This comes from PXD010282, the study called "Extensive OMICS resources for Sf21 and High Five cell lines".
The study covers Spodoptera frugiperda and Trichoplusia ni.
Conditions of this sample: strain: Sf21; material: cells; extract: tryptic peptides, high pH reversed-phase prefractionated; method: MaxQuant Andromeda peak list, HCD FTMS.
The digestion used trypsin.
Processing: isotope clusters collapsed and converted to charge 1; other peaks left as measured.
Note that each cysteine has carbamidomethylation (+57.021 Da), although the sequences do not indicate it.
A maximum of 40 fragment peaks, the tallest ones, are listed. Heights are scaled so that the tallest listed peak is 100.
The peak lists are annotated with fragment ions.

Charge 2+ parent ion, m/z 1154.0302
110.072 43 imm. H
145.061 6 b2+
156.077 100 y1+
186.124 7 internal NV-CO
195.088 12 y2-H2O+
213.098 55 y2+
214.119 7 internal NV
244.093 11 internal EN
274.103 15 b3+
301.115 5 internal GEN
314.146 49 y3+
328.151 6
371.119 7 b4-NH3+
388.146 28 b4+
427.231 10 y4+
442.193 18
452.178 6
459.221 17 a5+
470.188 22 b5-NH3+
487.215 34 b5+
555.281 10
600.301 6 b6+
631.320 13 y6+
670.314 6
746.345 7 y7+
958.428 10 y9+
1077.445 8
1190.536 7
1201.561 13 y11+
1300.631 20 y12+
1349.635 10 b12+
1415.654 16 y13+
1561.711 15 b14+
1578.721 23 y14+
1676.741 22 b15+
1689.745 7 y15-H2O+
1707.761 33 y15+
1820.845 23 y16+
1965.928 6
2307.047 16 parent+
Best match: SGENVIEYDVSRPDDGFITGH
Match probability: 99%
Alternative assignments: none in contention
Elemental formula: C99H147N27O37
Theoretical neutral mass: 2306.0451 Da
Cleavages seen: 16 of 20
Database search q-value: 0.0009
Neutral mass: 2306.046 Da
Order taken from the database: S1-G2, S11-R12, P13-D14, G16-F17